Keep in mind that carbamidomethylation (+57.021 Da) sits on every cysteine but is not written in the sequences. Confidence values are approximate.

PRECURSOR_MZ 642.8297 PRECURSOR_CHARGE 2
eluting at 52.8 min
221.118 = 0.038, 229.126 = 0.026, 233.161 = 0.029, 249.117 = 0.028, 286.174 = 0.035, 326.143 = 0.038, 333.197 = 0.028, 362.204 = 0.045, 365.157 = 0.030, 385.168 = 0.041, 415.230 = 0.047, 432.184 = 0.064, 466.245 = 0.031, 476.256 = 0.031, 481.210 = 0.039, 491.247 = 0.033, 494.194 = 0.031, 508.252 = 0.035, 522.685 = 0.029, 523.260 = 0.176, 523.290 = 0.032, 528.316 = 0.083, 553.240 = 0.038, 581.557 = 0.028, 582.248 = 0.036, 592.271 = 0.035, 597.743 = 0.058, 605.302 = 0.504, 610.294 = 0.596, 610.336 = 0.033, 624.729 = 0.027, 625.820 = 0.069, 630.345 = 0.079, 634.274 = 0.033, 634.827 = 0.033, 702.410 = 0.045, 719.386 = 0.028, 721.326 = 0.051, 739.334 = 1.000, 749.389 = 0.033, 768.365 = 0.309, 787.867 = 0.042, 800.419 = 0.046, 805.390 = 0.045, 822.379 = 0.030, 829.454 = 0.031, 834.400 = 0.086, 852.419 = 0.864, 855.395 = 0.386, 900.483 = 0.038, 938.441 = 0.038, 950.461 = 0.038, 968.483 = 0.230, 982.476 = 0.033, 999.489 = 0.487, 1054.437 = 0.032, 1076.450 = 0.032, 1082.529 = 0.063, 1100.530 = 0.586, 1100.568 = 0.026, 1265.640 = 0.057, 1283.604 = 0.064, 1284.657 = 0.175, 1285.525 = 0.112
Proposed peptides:
  AITFLESGYQR | 0.99
Mods: none
Monoisotopic mass: 1283.6510 Da
Precursor mass error: -4.8 ppm
Cleavages seen: 8 of 10
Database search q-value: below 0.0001
Fragment ions: 466.245: y(3), 523.260: y(4), 610.294: y(5), 739.334: y(6), 852.419: y(7), 999.489: y(8), 1100.530: y(9), 286.174: b(3), 982.476: b(9), 721.326: y(6)-H2O, 834.400: y(7)-H2O, 491.247: y(8)-H2O++, 1082.529: y(9)-H2O, 415.230: b(4)-H2O, 528.316: b(5)-H2O, 1284.657: precursor, 362.204: int ITF

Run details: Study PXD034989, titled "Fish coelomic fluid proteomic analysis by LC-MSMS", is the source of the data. Protein digestion was performed with trypsin. These spectra were measured on timsTOF Pro.